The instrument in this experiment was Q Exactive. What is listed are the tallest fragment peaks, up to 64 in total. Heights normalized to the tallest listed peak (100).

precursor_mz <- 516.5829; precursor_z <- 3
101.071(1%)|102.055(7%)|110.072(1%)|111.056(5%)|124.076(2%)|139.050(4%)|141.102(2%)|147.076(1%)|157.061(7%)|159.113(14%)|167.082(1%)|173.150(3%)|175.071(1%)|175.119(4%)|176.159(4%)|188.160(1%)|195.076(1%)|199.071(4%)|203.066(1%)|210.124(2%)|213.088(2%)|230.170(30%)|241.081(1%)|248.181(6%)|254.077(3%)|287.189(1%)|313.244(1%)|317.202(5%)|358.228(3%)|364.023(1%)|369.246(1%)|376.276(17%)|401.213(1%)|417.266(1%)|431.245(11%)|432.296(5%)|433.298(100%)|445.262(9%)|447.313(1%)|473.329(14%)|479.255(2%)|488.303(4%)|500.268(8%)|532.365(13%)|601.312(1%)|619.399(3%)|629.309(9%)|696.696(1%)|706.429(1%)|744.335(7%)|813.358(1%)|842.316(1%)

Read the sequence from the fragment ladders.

The precursor appears at m/z 516.5829 with charge 3+; its neutral mass is 1546.727 Da.

y ions, from the C-terminus, starting at water plus a proton (19.018):
y1 376.276: +357.258 = K(+229.16)
y2 433.298: +57.022 = G
y3 532.365: +99.067 = V
y4 619.399: +87.034 = S
y5 706.429: +87.030 = S
The gap from the last y ion to the whole peptide (MH+) is 841.31, which corresponds to a gap, not read here

b ladder, starting at 1.007 for a proton, read from the N-terminus:
b1 317.202: +316.195 = S with the terminal +229.16
b2 431.245: +114.043 = N
b ion 842.316: +411.071 = a gap, not read here

Reading, N- to C-terminus: [TMT6plex]-SN(411.071 Da)SSVGK[TMT6plex] (unresolved stretches are given as masses).

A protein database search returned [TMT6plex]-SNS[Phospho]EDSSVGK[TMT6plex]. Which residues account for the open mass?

S[Phospho]ED accounts for the 411.071 gap (calc. 411.068).
The whole peptide comes to 1546.728 Da, against 1546.727 measured.

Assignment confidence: secure
Identified fragments:
m/z 102.055: immonium E
m/z 147.076: int SS-28
m/z 157.061: int SS-18
m/z 175.071: int SS
m/z 203.066: int DS
m/z 230.170: whole tag
m/z 317.202: b1
m/z 376.276: y1
m/z 431.245: b2
m/z 433.298: y2
m/z 500.268: b3-98
m/z 532.365: y3
m/z 619.399: y4
m/z 629.309: b4-98
m/z 706.429: y5
m/z 744.335: b5-98
m/z 842.316: b5